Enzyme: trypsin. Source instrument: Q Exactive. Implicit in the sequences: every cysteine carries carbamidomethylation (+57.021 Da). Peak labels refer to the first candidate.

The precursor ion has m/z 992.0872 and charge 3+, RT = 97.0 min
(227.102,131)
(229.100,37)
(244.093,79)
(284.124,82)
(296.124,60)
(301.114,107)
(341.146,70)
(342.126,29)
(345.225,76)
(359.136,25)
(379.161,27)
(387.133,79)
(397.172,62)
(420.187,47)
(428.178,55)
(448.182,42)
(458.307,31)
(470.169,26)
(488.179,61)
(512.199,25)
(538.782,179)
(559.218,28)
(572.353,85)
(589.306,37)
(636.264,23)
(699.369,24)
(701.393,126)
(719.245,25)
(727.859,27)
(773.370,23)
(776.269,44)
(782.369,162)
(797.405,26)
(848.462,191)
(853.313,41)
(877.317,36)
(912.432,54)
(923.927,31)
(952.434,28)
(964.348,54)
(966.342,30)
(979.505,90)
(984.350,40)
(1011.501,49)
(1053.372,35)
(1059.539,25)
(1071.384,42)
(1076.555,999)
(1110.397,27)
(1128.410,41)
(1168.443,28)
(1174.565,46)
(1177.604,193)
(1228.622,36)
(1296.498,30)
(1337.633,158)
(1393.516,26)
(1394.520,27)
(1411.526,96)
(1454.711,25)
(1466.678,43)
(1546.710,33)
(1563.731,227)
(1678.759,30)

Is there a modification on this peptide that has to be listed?
No, none.

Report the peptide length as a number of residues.
27 residues.

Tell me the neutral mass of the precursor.
Computed: 2973.240 Da. Method: (m/z − 1.00728) × 3.

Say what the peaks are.
345.225,y3 +GLR
458.307,y4 +L
572.353,y5 +N
701.393,y6 +E
848.462,y7 +F
979.505,y8 +M
1076.555,y9 +P
538.782,y9^2+
1177.604,y10 +T
589.306,y10^2+
1337.633,y11 +C
1466.678,y12 +E
1563.731,y13 +P
782.369,y13^2+
1678.759,y14 +D
923.927,y16^2+ +PA
952.434,y17^2+ +G
244.093,b2 +DQ
301.114,b3 +G
448.182,b4 +F
636.264,b6 +ST
853.313,b8 +GC
984.350,b9 +M
1071.384,b10 +S
1128.410,b11 +G
1296.498,b13 +PA
1411.526,b14 +D
1059.539,y9-NH3
1546.710,y13-NH3
773.370,y13-H2O^2+
966.342,b9-H2O
1053.372,b10-H2O
1110.397,b11-H2O
1393.516,b14-H2O
420.187,a4
227.102,PE internal
229.100,PM internal
284.124,PAD internal
341.146,GPAD internal
359.136,CTP internal
387.133,PEC internal
488.179,PECT internal
1394.520,b14-H2O iso1

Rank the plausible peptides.
DQGFSTGCMSGPADPECTPMFENLGLR 99%
Likely also present: GETQALVVATLGTGEDEQYVDSLEGTYK, 3+, precursor 991.81. Ions: b7 699.369, y7 797.405, y8 912.432, y9 1011.501, y10 1174.565